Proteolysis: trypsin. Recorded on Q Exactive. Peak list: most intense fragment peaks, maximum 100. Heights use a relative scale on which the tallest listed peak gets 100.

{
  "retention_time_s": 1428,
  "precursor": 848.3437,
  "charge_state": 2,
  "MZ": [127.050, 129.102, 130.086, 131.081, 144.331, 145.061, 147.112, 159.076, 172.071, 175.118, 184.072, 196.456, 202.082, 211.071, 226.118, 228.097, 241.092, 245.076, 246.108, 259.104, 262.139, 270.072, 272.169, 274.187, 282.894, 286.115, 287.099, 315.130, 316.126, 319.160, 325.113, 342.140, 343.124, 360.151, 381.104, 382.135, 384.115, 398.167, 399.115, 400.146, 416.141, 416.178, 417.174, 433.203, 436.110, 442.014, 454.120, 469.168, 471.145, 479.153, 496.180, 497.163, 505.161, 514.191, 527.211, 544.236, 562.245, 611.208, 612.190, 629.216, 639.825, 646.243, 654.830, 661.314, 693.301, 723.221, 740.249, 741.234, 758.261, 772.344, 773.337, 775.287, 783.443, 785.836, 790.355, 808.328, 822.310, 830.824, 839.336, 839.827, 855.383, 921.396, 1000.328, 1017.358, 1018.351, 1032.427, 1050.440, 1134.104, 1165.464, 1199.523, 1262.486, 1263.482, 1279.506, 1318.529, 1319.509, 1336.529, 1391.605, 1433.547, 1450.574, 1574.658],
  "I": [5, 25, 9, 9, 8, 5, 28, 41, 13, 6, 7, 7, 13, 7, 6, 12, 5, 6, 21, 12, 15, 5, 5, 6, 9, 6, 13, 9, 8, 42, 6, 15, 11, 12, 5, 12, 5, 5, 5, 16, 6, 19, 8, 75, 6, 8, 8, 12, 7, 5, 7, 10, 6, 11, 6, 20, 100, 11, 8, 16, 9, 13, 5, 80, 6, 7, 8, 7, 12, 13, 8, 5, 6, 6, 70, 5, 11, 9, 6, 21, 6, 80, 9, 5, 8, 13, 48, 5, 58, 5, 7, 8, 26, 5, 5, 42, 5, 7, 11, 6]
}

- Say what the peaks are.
  * 127.050 = int. GS-H2O
* 129.102 = y1-H2O
* 130.086 = y1-NH3
* 131.081 = a2
* 145.061 = int. GS
* 147.112 = y1
* 159.076 = b2
* 172.071 = int. NG
* 184.072 = int. SN-H2O
* 202.082 = int. SN
* 228.097 = b3-H2O
* 241.092 = int. GSN-H2O
* 245.076 = int. DE
* 246.108 = b3
* 259.104 = int. GSN
* 262.139 = y2
* 286.115 = int. NGN
* 287.099 = int. GND
* 316.126 = int. GSNG
* 319.160 = y3
* 342.140 = b4-H2O
* 343.124 = b4-NH3
* 360.151 = b4
* 400.146 = b5-NH3
* 416.141 = int. GNDE
* 416.178 = y4-NH3
* 417.174 = b5
* 433.203 = y4
* 505.161 = int. DEME
* 514.191 = b6-NH3
* 544.236 = y5-H2O
* 562.245 = y5
* 629.216 = b7-NH3
* 646.243 = b7
* 661.314 = y6
* 758.261 = b8-NH3
* 772.344 = y7-H2O
* 773.337 = y7-NH3
* 775.287 = b8
* 790.355 = y7
* 839.336 = parent-H2O 2+
* 839.827 = parent-NH3 2+
* 921.396 = y8
* 1017.358 = b10-H2O
* 1032.427 = y9-H2O
* 1050.440 = y9
* 1165.464 = y10
* 1262.486 = y11-NH3
* 1263.482 = b12
* 1279.506 = y11
* 1318.529 = y12-H2O
* 1319.509 = y12-NH3
* 1336.529 = y12
* 1433.547 = y13-NH3
* 1450.574 = y13

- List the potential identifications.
    TGSNGNDEMEVENGDK (very high, 99%)

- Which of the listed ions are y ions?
  y1, y2, y3, y4, y5, y6, y7, y8, y9, y10, y11, y12 and y13.